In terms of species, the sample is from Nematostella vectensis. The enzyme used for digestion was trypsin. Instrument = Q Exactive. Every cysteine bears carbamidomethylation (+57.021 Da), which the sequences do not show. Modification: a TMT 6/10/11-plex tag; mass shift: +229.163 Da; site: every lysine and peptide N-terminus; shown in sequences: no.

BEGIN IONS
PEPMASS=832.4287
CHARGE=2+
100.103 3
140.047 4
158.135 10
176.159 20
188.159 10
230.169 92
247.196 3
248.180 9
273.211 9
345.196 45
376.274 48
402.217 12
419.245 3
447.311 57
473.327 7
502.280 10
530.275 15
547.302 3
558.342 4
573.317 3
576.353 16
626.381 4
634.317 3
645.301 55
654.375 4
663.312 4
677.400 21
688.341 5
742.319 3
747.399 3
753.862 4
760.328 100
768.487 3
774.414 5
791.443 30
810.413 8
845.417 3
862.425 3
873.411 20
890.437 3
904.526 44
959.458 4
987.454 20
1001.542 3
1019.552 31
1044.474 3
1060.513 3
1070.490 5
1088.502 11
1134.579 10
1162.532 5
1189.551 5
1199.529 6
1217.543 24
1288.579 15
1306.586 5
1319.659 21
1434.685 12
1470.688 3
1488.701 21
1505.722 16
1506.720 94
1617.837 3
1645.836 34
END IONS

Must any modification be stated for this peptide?
Negative.

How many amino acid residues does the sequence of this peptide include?
Its length is 11 residues.

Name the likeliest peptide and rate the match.
DGQDDINTEAK
Probability: 0.99

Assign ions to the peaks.
intact tag at 230.169; b1 at 345.196; y1 at 376.274; b2 at 402.217; y2 at 447.311; a3 at 502.280; b3 at 530.275; y3-H2O at 558.342; y3 at 576.353; b4 at 645.301; y4 at 677.400; b5-H2O at 742.319; b5 at 760.328; y5-NH3 at 774.414; y5 at 791.443; a6 at 845.417; b6 at 873.411; y6 at 904.526; a7 at 959.458; b7 at 987.454; y7-H2O at 1001.542; y7 at 1019.552; a8 at 1060.513; b8-H2O at 1070.490; b8 at 1088.502; y8 at 1134.579; a9 at 1189.551; b9-H2O at 1199.529; b9 at 1217.543; b10 at 1288.579; y10 at 1319.659